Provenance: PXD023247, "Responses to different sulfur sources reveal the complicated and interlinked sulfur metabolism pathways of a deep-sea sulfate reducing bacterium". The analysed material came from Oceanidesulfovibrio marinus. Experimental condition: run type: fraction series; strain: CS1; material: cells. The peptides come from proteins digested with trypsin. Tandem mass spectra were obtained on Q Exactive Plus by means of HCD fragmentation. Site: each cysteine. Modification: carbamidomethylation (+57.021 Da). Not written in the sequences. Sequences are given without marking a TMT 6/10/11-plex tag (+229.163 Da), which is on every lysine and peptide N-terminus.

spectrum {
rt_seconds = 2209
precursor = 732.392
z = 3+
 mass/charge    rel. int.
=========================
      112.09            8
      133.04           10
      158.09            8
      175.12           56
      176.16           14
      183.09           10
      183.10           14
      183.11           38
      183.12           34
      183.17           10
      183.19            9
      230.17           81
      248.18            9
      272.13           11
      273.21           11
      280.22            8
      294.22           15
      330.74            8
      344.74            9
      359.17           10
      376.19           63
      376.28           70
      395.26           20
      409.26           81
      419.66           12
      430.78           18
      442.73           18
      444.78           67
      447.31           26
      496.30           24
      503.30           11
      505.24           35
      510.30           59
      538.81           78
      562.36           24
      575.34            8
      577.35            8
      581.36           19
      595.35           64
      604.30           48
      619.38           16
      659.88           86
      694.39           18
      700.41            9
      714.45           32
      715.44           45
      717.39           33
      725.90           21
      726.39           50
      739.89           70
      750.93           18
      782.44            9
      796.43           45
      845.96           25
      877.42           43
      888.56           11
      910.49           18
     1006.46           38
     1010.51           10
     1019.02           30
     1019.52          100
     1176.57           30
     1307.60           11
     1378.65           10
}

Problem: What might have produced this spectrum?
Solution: KTEAMGLECLVESNR
Match confidence: high

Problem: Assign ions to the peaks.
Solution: 112.09 -> imm(R-NH3); 133.04 -> imm(C(cam)); 158.09 -> y1-NH3; 175.12 -> y1; 230.17 -> cleaved tag; 272.13 -> y2-NH3; 294.22 -> b1^2+; 344.74 -> b2^2+; 359.17 -> y3-NH3; 376.19 -> y3; 409.26 -> b3^2+; 444.78 -> b4^2+; 505.24 -> y4; 510.30 -> b5^2+; 538.81 -> b6^2+; 595.35 -> b7^2+; 604.30 -> y5; 659.88 -> b8^2+; 717.39 -> y6; 726.39 -> precursor-H2O^3+; 739.89 -> b9^2+; 796.43 -> b10^2+; 845.96 -> b11^2+; 877.42 -> y7; 888.56 -> b4; 910.49 -> b12^2+; 1006.46 -> y8; 1176.57 -> y10; 1307.60 -> y11; 1378.65 -> y12

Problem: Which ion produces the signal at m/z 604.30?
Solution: The peak at m/z 604.30 comes from y5, that is, the last 5 residues (VESNR), charge 1+.

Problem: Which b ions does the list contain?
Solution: b1, b2, b3, b4, b5, b6, b7, b8, b9, b10, b11 and b12.

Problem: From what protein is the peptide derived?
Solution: PRC-barrel domain containing protein (E8L03_03620, A0ABX6NBU9), residues 198 to 212 (not unique: other genes encoding it, 1).